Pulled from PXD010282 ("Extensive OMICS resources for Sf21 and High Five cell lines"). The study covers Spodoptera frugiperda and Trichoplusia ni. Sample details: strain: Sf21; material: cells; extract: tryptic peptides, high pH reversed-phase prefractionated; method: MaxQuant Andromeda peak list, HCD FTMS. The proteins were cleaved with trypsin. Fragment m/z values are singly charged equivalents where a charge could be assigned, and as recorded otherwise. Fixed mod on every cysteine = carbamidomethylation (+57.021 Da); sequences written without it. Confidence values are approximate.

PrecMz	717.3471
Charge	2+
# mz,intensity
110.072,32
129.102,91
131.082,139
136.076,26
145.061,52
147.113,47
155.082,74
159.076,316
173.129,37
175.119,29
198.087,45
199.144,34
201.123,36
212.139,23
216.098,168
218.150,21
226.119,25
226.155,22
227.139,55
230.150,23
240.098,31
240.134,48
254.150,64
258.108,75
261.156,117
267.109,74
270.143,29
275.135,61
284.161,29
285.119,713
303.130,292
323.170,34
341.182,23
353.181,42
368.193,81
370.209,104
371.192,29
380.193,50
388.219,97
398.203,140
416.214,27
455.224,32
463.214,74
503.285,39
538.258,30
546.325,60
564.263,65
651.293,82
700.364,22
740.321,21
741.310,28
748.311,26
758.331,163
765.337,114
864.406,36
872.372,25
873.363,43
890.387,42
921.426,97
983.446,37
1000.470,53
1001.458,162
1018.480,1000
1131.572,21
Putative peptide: SAGSIPGVNSTSDNK
Probability correct: 99%
Calculated monoisotopic mass: 1432.6794 Da
Explained intensity: 76%
Bonds covered: 12 of 14
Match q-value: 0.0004
Observed mass: 1432.680 Da
Peak assignments: [(129.102, "y1-H2O"), (131.082, "a2"), (145.061, "int. GS"), (147.113, "y1"), (155.082, "int. PG"), (159.076, "b2"), (173.129, "int. SI-CO"), (198.087, "b3-H2O"), (201.123, "int. SI"), (216.098, "b3"), (254.150, "int. PGV"), (261.156, "y2"), (275.135, "a4"), (285.119, "b4-H2O"), (303.130, "b4"), (368.193, "int. PGVN"), (388.219, "a5"), (398.203, "b5-H2O"), (416.214, "b5"), (455.224, "int. PGVNS"), (463.214, "y4"), (564.263, "y5"), (651.293, "y6"), (748.311, "y7-NH3"), (765.337, "y7"), (864.406, "y8"), (921.426, "y9"), (1000.470, "y10-H2O"), (1001.458, "y10-NH3"), (1018.480, "y10"), (1131.572, "y11")]